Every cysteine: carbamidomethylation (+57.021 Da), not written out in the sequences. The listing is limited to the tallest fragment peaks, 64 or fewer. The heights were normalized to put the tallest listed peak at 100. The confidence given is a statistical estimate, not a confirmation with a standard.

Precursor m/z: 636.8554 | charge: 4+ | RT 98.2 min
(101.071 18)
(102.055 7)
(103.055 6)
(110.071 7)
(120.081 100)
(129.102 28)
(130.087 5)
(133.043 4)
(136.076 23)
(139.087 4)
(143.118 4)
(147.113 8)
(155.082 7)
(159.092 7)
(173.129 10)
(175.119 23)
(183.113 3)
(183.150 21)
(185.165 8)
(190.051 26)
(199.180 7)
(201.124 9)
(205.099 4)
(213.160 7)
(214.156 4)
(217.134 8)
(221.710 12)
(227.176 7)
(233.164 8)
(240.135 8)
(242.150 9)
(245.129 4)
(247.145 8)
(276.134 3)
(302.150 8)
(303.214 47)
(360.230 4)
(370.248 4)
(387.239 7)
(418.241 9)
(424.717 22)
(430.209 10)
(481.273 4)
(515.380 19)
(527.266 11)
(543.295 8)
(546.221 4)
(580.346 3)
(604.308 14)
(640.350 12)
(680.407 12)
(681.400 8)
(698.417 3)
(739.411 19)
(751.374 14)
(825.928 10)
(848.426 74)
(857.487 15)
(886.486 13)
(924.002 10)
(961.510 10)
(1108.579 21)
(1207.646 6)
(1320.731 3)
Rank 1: QKIQVTPPGFQLVFLPFADDKR [0.99]
Molecular formula: C120H186N30O31
Monoisotopic mass: 2543.3900 Da
Error: +1.0 ppm
Share of listed intensity explained: 64%
Cleavages seen: 12 of 21
From protein: X-ray repair cross-complementing protein 6 (XRCC6, P12956)
Location: 423-444
Taxon: Homo sapiens
Neutral mass: 2543.392 Da
Residues the ladder does not order: Q1-I3, Q4-T6, P7-Q11, A18-D19
Peak annotations:
m/z 101.071: a1
m/z 120.081: b2-18^2
m/z 155.082: PG internal
m/z 173.129: VT-28 internal
m/z 175.119: y1
m/z 183.113: VT-18 internal
m/z 185.165: LV-28 internal
m/z 201.124: VT internal
m/z 205.099: GF internal
m/z 213.160: LV internal
m/z 214.156: IQ-28 internal
m/z 217.134: PF-28 internal
m/z 240.135: b2-17
m/z 242.150: IQ internal
m/z 245.129: PF internal
m/z 247.145: VF internal
m/z 276.134: FQ internal
m/z 302.150: PGF internal
m/z 303.214: y2
m/z 360.230: LVF internal
m/z 370.248: b3
m/z 418.241: y3
m/z 424.717: y7^2
m/z 430.209: PGFQ internal
m/z 481.273: b4-17
m/z 543.295: PGFQL internal
m/z 546.221: PFADD internal
m/z 580.346: b5-17
m/z 604.308: y5
m/z 680.407: b6-18
m/z 698.417: b6
m/z 751.374: y6
m/z 848.426: y7
m/z 924.002: y16^2
m/z 961.510: y8
m/z 1108.579: y9
m/z 1207.646: y10
m/z 1320.731: y11

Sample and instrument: The sample material stems from Homo sapiens. Frag. method: HCD.